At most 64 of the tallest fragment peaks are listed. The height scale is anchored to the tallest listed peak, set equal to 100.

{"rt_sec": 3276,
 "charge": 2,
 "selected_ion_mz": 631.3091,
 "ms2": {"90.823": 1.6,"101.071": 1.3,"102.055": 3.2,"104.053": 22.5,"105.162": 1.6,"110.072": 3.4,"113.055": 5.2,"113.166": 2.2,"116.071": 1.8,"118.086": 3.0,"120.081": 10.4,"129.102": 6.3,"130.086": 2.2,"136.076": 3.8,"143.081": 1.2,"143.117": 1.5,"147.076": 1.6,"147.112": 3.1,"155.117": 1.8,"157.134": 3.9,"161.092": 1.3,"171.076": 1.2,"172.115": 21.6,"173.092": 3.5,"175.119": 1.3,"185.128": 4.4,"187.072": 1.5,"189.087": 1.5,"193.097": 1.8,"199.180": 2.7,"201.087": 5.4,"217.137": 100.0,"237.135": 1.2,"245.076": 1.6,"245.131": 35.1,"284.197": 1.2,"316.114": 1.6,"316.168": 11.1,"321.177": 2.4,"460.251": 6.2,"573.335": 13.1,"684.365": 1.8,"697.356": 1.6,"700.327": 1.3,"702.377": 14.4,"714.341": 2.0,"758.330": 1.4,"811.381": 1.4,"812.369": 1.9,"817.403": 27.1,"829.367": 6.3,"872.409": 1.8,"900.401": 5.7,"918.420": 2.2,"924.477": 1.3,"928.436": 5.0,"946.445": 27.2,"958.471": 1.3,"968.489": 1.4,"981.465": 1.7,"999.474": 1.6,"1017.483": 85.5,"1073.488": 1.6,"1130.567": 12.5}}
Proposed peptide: MLAEDELRDAV (0.99)
Theoretical neutral mass: 1260.6020 Da
Mass error: +1.3 ppm
Bond coverage: 10 of 10
Observed mass: 1260.604 Da
Stretches of unproven order: none
Fragment matches:
102.055 Imm-E
104.053 Imm-M
118.086 y1
157.134 int. LA-CO
173.092 int. AE-CO
185.128 int. LA
187.072 int. DA
201.087 int. AE
217.137 a2
245.076 int. ED
245.131 b2
316.114 int. AED
316.168 b3
460.251 y4
573.335 y5
684.365 y6-H2O
702.377 y6
817.403 y7
928.436 y8-H2O
946.445 y8
958.471 b8
999.474 y9-H2O
1017.483 y9
1073.488 b9
1130.567 y10

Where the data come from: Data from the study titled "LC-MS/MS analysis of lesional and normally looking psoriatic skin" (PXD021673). Taxon: Homo sapiens. Sample conditions: material: healthy skin; clinical group: healthy volunteer. The peptides come from proteins digested with trypsin. Run on Q Exactive, fragmented with HCD.